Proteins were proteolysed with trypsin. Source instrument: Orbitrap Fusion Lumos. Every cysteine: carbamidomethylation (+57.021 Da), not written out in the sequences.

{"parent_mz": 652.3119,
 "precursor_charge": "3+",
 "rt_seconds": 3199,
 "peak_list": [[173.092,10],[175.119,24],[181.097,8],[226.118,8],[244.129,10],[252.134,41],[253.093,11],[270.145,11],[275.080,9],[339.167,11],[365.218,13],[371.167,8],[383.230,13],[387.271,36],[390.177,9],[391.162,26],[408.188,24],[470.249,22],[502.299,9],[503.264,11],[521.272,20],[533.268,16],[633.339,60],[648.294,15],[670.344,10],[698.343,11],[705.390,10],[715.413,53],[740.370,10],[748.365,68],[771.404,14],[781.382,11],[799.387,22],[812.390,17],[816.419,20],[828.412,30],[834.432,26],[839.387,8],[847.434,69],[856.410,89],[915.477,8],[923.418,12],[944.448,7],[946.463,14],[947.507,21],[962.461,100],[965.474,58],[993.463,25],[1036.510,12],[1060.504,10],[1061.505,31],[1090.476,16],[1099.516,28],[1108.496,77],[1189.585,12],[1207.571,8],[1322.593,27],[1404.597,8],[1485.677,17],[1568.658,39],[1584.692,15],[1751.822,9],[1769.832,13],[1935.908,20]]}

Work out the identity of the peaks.
y1 +R (175.119), y3 +LV (387.271), y4 +D (502.299), y5 +M (633.339), y6 +D (748.365), y7 +V (847.434), y8 +D (962.461), y9 +H (1099.516), y13 (1485.677), y15 +QR (1769.832), b4 (470.249), b6 +PM (698.343), b7 +T (799.387), b8 +G (856.410), b9 +H (993.463), b10 +D (1108.496), b11 +V (1207.571), b12 +D (1322.593), b14 +MD (1568.658), y8-H2O (944.448), y14-H2O^2+ (812.390), y15-H2O (1751.822), b7-H2O (781.382), b8-NH3 (839.387), b10-H2O (1090.476), a6 (670.344), a8 (828.412), a9 (965.474), internal HD (253.093)

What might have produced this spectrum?
  GQQRPMTGHDVDMDLVR (0.99)